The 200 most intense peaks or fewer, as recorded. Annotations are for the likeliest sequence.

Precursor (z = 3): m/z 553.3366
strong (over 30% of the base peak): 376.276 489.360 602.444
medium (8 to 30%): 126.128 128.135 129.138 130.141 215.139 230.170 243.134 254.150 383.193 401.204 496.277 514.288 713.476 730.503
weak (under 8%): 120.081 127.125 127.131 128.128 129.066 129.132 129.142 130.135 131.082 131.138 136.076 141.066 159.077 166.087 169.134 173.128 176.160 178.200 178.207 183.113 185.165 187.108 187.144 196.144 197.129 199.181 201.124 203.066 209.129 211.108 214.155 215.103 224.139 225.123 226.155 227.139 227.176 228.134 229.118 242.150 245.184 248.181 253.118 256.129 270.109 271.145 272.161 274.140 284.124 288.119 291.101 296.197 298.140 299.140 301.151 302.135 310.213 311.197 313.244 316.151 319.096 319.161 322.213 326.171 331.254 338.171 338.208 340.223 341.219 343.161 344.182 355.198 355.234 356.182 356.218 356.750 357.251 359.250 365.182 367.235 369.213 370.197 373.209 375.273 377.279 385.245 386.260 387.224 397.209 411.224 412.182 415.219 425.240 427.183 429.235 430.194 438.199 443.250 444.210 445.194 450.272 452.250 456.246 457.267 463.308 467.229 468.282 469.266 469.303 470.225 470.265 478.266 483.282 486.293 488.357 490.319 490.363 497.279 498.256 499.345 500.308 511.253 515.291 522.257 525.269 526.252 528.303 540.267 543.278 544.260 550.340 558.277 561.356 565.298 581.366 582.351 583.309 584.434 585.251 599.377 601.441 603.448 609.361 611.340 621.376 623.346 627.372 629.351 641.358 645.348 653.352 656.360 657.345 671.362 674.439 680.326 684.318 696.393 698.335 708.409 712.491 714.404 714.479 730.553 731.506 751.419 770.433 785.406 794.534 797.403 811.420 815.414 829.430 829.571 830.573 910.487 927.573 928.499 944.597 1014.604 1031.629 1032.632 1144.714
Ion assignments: 376.276 = y1, 489.360 = y2, 245.184 = y2^2, 602.444 = y3, 730.503 = y4, 829.571 = y5, 944.597 = y6, 1031.629 = y7, 1144.714 = y8, 159.077 = b2, 272.161 = b3, 401.204 = b4, 514.288 = b5, 627.372 = b6, 714.404 = b7, 829.430 = b8, 928.499 = b9, 359.250 = y1-17, 584.434 = y3-18, 712.491 = y4-18, 713.476 = y4-17, 927.573 = y6-17, 1014.604 = y7-17, 141.066 = b2-18, 254.150 = b3-18, 383.193 = b4-18, 496.277 = b5-18, 609.361 = b6-18, 696.393 = b7-18, 811.420 = b8-18, 910.487 = b9-18, 373.209 = a4, 486.293 = a5, 599.377 = a6, 173.128 = int. LS-28, 183.113 = int. LS-18, 187.108 = int. DV-28, 187.144 = int. TI-28, 197.129 = int. TI-18, 199.181 = int. IL-28, 201.124 = int. LS, 203.066 = int. SD, 214.155 = int. QL-28, 215.103 = int. DV, 215.139 = int. TI, 225.123 = int. IE-18, 227.176 = int. IL, 228.134 = int. VQ, 242.150 = int. QL, 243.134 = int. IE, 284.124 = int. SDV-18, 298.140 = int. LSD-18, 302.135 = int. SDV, 316.151 = int. LSD, 326.171 = int. TIE-18, 338.208 = int. IEI-18, 341.219 = int. VQL, 343.161 = int. DVQ, 344.182 = int. TIE, 355.234 = int. QLI, 356.218 = int. IEI, 415.219 = int. LSDV, 429.235 = int. ILSD, 430.194 = int. SDVQ, 443.250 = int. EILS, 456.246 = int. DVQL, 457.267 = int. TIEI, 469.303 = int. IEIL, 230.170 = cleaved tag, 126.128 = reporter, 127.125 = reporter, 127.131 = reporter, 128.128 = reporter, 128.135 = reporter, 129.132 = reporter, 129.138 = reporter, 129.142 = reporter, 130.135 = reporter, 130.141 = reporter, 131.138 = reporter, 377.279 = y1+i, 490.363 = y2+i, 497.279 = b5-18+i, 515.291 = b5+i, 603.448 = y3+i, 714.479 = y4-17+i, 731.506 = y4+i, 830.573 = y5+i, 1032.632 = y7+i
Interpretation: GTIEILSDVQLIK[+229.1629] [99%]
Molecular formula: C72[13C]4H133N16[15N]O23
Backbone bonds with an ion: 11 of 12
Protein: Large ribosomal subunit protein uL10 (Rplp0, P14869)
Organism: Mus musculus
Order taken from the database: G1-T2

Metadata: Source organism: Mus musculus. Experimental condition: run type: fraction series; material: liver; genotype: Hlcs floxed; time: 24 h fasted; tmt mix: eGFP-injected control and iCre-injected Hlcs liver knockout; fraction: 2. For digestion, trypsin was used. Tandem mass spectra were obtained on Orbitrap Fusion Lumos by means of HCD fragmentation.